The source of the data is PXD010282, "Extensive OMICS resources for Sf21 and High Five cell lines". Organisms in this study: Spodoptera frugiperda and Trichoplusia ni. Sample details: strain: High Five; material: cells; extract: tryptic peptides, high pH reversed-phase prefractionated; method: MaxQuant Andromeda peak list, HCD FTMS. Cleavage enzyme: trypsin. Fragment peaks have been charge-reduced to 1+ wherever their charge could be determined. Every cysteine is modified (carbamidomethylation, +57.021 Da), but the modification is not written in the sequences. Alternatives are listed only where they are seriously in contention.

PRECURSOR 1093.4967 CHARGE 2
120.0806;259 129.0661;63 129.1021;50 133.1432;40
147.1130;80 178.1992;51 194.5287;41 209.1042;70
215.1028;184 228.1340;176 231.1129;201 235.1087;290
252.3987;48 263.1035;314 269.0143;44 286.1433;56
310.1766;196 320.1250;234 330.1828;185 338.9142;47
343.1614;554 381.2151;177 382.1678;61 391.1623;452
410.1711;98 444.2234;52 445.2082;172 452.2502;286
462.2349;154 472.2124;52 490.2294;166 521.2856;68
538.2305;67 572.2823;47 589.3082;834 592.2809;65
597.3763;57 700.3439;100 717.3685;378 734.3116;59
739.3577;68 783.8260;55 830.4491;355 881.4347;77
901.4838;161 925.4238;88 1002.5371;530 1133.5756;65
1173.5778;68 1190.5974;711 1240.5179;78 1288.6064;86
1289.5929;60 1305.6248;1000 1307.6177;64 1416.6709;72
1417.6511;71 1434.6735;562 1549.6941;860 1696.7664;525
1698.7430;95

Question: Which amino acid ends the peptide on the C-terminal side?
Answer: K = lysine.

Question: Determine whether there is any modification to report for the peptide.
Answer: Yes: deamidation on N9.

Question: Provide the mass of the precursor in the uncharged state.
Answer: Using (m/z − 1.00728) × 2, the mass is 2184.979 Da.

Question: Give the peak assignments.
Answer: 147.11 (y1); 310.18 (y2); 381.22 (y3); 452.25 (y4); 589.31 (y5); 717.37 (y6); 830.45 (y7); 901.48 (y8); 1002.54 (y9); 1133.58 (y10); 1190.60 (y11); 1305.62 (y12); 1434.67 (y13); 1549.69 (y14); 1696.77 (y15); 129.07 (b2); 228.13 (b3); 343.16 (b4); 490.23 (b5); 129.10 (y1-H2O); 572.28 (y5-NH3); 700.34 (y6-NH3); 1173.58 (y11-NH3); 1288.61 (y12-NH3); 1417.65 (y13-NH3); 734.31 (b7-H2O); 462.23 (a5); 209.10 (internal HA); 215.10 (internal VD); 235.11 (internal AY); 263.10 (internal DF); 410.17 (internal DFF); 120.08 (imm(F))

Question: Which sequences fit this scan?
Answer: GAVDFFDEN[+0.9840]GMTALQHAAYK
Estimated probability: 0.99

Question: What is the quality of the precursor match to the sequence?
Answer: Theoretical m/z 1093.4966; mass error +0.1 ppm.

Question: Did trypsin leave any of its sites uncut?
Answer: The peptide contains none.